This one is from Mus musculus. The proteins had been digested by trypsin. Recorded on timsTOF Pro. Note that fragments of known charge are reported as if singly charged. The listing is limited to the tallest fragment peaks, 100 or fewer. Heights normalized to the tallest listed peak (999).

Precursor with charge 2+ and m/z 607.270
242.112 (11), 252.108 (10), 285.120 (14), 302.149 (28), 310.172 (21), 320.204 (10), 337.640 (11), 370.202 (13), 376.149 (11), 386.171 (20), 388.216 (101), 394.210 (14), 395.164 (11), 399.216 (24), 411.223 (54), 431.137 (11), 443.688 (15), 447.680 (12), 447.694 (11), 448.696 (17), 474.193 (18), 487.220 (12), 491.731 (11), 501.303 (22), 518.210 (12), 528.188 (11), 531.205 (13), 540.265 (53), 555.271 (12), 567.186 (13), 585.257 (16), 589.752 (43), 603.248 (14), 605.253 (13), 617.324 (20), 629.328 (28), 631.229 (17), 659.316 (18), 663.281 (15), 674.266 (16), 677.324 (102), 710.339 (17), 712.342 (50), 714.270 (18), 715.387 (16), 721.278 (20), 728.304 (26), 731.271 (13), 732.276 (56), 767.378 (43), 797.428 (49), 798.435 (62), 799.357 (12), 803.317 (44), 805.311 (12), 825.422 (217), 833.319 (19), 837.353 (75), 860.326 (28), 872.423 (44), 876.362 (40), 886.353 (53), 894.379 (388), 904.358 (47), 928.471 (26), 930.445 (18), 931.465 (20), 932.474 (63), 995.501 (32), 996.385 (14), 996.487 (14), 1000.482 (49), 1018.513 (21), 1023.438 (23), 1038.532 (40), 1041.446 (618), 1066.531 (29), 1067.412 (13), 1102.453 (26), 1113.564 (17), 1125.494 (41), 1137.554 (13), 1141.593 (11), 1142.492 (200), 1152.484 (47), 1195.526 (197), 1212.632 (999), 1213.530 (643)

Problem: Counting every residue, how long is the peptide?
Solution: 10 residues.

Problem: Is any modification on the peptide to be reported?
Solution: Yes. Modification entry: carbamidomethylation on C5.

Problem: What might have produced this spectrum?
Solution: ATFGC[+57.0215]HETYK (prob. 99%)

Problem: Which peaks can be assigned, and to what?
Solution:
302.15  b3-H2O
310.17  y2
337.64  b6++
411.22  y3
447.69  y7++
528.19  internal C[+57.0215]HET
540.27  y4
659.32  y5-H2O
674.27  b6
677.32  y5
803.32  b7
837.35  y6
876.36  y7-H2O
886.35  b8-H2O
894.38  y7
904.36  b8
1023.44  y8-H2O
1041.45  y8
1067.41  b9
1142.49  y9
1213.53  precursor

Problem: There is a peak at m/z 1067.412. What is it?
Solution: m/z: 1067.412 | Ion: b9 | Description: the first 9 residues (ATFGCHETY), charge 1+

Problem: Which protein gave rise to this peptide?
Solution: Beta-2-glycoprotein 1 (Apoh, Q01339), residues 230 to 239 (not unique: other genes encoding it, 1).

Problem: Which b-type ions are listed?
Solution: b6, b7, b8 and b9.